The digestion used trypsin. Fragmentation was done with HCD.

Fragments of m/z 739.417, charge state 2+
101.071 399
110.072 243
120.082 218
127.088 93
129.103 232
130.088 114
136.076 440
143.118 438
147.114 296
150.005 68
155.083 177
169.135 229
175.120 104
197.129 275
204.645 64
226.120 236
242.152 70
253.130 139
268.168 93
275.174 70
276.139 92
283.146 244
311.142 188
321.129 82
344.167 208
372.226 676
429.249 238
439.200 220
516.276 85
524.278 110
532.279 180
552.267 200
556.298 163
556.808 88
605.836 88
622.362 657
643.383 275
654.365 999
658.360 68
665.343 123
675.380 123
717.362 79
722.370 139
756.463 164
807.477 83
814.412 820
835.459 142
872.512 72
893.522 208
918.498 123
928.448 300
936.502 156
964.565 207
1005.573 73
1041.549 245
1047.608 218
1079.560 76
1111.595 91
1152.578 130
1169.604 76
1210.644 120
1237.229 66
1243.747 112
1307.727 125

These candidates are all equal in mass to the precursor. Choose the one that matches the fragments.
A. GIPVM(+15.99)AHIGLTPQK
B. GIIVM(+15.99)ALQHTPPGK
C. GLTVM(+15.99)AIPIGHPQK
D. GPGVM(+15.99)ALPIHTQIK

GIPVM(+15.99)AHIGLTPQK (A). How many b and y ions match? 17 for A, 3 for B, 5 for C and 2 for D.

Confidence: 0.99
Marked peaks: 101.071 = immonium Q, 110.072 = immonium H, 129.103 = y(1)-H2O, 130.088 = y(1)-NH3, 143.118 = a(2), 147.114 = y(1), 268.168 = b(3), 275.174 = y(2), 344.167 = internal PVM(+15.99), 372.226 = y(3), 552.267 = internal PVM(+15.99)AH, 556.298 = y(10)(2+), 605.836 = y(11)(2+), 622.362 = y(12)-CH4SO(2+), 643.383 = y(6), 654.365 = y(12)(2+), 722.370 = b(7), 756.463 = y(7), 835.459 = b(8), 893.522 = y(8), 964.565 = y(9), 1005.573 = b(10), 1047.608 = y(10)-CH4SO, 1111.595 = y(10), 1210.644 = y(11), 1307.727 = y(12)
Further peaks fit a co-eluting peptide: YFQLNPSNSPNAK (2+), giving 311.142 = b(2), 429.249 = y(4), 439.200 = b(3), 717.362 = y(7), 814.412 = y(8), 928.448 = y(9), 1169.604 = y(11)